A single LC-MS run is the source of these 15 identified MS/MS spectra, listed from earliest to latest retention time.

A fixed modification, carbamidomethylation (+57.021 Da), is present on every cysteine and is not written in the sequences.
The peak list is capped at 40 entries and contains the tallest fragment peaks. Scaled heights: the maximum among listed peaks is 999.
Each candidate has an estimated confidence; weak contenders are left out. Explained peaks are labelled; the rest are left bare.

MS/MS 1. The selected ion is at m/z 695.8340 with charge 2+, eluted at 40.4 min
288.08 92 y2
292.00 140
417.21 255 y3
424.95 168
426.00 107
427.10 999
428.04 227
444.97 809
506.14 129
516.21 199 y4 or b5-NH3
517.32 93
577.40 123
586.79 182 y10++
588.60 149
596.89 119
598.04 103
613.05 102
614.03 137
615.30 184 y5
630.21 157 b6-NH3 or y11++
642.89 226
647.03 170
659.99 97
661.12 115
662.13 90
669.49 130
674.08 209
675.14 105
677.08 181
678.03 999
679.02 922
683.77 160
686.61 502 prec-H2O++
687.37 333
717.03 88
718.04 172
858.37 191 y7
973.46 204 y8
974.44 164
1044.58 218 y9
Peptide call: MSQADNEVVELR
Probability: 99%

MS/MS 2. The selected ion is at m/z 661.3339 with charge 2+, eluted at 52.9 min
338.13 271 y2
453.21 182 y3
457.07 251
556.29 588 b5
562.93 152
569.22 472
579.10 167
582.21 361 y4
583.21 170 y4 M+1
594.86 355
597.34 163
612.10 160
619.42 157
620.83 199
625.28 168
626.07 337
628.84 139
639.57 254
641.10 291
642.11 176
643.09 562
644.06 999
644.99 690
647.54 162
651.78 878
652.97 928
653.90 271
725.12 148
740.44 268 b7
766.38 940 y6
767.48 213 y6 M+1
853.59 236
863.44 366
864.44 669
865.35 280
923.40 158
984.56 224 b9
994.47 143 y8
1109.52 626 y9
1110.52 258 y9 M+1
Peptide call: IVDDIIAEDYR
Probability: 99%

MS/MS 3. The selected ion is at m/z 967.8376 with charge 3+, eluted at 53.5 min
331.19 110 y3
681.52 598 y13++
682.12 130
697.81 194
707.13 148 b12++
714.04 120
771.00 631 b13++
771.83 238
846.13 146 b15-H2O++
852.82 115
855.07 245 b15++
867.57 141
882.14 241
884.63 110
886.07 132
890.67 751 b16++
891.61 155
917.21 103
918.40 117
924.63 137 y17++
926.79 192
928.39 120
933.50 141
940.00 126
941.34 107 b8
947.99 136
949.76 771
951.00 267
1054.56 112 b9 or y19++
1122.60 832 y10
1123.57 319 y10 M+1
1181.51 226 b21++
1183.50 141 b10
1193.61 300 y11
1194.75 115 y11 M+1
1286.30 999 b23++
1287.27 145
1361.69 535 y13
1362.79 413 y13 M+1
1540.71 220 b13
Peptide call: NPDEKPIFIETQQPAAPVQQEPIPSK
Probability: 90%

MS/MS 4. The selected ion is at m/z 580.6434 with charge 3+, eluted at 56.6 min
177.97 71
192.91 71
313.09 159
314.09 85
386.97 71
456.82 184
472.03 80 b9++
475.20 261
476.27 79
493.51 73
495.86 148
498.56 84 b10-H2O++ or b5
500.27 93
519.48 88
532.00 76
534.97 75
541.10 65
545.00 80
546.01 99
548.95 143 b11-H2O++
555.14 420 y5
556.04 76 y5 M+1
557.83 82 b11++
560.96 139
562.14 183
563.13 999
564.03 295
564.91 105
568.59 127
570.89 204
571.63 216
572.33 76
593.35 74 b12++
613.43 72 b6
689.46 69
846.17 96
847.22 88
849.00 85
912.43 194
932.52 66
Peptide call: IVATIDEISATAPDPAR
Probability: 90%

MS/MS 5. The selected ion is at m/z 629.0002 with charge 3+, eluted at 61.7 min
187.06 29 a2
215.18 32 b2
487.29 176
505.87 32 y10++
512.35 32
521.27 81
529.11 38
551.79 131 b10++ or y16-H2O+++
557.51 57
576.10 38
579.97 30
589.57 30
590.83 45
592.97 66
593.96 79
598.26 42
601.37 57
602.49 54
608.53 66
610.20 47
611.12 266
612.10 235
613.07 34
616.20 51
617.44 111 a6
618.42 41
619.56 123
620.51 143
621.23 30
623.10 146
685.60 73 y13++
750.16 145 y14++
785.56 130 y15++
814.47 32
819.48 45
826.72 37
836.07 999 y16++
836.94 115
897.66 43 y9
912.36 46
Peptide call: TLTAEEMVLLSGAHTVGR
Probability: 90%

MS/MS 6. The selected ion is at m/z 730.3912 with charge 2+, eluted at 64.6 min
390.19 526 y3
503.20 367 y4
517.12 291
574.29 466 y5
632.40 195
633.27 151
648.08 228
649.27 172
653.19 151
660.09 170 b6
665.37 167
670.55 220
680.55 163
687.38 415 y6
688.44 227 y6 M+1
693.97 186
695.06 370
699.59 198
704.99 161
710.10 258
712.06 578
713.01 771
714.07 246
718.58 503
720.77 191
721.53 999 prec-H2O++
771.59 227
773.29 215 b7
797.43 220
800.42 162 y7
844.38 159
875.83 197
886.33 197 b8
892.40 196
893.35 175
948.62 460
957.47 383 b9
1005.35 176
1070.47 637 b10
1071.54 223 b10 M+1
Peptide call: SQESDLILAISQR
Probability: 90%

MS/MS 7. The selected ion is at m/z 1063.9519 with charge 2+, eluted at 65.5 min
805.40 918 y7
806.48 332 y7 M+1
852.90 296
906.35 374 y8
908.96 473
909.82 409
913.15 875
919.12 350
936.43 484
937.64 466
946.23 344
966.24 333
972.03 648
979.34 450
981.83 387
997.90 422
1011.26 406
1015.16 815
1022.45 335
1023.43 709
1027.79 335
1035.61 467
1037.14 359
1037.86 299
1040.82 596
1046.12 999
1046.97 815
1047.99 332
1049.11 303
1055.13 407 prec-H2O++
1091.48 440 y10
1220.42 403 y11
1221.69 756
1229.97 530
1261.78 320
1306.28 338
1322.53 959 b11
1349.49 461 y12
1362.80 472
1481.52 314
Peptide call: WDFISEEEGQTPDASEMR
Probability: 90%

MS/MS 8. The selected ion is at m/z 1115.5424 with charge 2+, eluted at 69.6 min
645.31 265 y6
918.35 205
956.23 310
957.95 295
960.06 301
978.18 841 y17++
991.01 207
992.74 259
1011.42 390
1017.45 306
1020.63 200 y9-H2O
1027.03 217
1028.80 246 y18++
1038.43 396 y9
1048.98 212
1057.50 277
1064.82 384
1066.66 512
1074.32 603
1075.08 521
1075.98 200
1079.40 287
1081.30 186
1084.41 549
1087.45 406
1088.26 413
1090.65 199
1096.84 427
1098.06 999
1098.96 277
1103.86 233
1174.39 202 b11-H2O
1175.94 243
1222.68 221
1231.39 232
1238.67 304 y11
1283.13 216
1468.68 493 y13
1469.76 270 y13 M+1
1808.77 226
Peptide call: SSTPFELTEAETEYSVNVVK
Probability: 90%

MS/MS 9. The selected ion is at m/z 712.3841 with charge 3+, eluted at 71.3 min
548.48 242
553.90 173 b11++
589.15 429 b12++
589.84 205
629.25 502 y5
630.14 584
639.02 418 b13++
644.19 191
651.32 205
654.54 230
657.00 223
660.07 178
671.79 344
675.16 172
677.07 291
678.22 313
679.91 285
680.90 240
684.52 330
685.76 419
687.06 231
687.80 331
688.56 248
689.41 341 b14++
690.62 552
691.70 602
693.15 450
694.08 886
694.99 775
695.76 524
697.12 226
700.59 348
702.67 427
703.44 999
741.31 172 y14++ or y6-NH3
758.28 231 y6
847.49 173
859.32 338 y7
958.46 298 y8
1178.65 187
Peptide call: QEILAVLGPNAAVTEPDLER
Probability: 90%

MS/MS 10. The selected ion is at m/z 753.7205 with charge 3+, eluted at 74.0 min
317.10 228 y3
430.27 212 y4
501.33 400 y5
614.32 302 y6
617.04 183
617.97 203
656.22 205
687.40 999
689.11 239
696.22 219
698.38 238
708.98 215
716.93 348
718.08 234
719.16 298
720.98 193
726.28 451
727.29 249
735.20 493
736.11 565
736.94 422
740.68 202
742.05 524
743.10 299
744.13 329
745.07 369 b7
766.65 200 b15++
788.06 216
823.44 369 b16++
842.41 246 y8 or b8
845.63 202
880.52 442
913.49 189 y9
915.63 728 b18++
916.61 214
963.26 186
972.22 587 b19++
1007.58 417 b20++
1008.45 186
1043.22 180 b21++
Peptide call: VALETACPGTVSCADILALAAR
Probability: 90%

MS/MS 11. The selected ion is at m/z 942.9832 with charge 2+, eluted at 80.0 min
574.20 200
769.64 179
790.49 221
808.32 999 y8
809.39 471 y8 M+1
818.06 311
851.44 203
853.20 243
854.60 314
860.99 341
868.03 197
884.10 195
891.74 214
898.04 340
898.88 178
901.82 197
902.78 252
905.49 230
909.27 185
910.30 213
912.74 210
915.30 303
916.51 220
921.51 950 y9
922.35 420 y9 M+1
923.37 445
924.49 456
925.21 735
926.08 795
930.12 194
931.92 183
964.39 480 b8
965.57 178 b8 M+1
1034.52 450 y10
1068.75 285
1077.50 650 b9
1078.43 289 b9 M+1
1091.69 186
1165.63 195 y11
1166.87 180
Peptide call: LAMQEFMILPTGATSFK
Probability: 90%

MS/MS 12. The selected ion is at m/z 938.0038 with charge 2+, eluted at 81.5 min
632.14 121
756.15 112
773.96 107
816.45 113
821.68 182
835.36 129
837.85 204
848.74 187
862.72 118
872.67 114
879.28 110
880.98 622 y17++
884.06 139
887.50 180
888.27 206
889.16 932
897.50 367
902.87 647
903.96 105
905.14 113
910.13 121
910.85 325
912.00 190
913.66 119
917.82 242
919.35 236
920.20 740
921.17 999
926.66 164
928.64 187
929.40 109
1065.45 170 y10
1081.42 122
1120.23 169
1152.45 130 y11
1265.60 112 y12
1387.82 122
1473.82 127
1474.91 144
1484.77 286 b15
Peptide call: NSPLVVLSGFNGLGEPFK
Probability: 90%

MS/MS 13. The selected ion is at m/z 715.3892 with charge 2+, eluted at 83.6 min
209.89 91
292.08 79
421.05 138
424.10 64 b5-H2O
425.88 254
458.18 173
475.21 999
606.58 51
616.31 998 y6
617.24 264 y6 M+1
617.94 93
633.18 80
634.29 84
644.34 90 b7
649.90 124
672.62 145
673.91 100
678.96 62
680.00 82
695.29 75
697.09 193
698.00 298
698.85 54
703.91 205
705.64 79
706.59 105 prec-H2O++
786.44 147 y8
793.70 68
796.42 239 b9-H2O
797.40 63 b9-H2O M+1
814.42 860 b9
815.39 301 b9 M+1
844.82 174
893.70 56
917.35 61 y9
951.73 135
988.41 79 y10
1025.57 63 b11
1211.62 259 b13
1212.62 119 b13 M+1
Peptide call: GLGLTAMGIPNSVSI
Probability: 90%

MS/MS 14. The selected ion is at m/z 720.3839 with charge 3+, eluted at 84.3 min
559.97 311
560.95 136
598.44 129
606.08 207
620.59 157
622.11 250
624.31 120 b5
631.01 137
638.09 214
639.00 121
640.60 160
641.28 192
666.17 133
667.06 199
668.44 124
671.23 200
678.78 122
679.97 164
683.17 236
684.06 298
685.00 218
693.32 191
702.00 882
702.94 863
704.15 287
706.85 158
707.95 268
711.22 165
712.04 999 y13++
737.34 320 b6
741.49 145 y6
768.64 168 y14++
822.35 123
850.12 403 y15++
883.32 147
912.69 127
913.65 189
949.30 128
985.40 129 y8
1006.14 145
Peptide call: SYPIYIGPGLLDEPDLLQR
Probability: 90%

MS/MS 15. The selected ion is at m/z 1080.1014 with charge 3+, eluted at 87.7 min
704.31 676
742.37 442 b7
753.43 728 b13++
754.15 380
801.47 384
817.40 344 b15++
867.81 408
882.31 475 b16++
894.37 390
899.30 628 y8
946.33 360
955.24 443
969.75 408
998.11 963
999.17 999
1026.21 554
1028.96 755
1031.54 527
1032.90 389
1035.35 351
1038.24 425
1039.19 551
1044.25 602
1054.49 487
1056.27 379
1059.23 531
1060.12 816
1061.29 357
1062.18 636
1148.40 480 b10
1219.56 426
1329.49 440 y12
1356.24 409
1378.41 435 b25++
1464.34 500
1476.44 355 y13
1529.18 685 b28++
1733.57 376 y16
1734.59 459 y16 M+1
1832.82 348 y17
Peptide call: EDLAALEKDYEEVGAEFDEGEDGDEGDEY
Probability: 90%

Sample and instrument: The protein sample was treated with trypsin for digestion. Fragmentation: CID. The fragment scans are low resolution (about ±0.5 m/z).